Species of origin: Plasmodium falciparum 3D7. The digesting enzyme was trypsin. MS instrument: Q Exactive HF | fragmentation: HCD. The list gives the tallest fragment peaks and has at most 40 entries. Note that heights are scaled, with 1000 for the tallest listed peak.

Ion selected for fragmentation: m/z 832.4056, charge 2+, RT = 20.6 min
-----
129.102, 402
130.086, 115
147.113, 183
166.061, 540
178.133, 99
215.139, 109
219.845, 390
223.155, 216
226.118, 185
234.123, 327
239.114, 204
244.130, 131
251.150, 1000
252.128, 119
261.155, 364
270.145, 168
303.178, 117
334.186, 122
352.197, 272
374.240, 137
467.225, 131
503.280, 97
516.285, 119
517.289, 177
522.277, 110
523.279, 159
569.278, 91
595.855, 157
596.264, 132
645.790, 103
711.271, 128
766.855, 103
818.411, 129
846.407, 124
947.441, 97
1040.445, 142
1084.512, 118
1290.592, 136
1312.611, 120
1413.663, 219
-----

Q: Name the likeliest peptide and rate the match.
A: IHTVEHEWEELNK
ID confidence: 99%
Runners-up: none

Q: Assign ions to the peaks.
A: 147.113 = y1; 261.155 = y2; 374.240 = y3; 503.280 = y4; 818.411 = y6; 947.441 = y7; 1084.512 = y8; 1312.611 = y10; 1413.663 = y11; 251.150 = b2; 352.197 = b3; 846.407 = b7; 1290.592 = b10; 645.790 = b10++; 129.102 = y1-H2O; 130.086 = y1-NH3; 244.130 = y2-NH3; 766.855 = y12-H2O++; 334.186 = b3-H2O; 223.155 = a2; 239.114 = internal HT; 467.225 = internal HTVE

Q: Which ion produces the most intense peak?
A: m/z 251.150 is identified as b2, representing the first 2 residues (IH), charge 1+.

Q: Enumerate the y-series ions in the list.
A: y1, y2, y3, y4, y6, y7, y8, y10 and y11.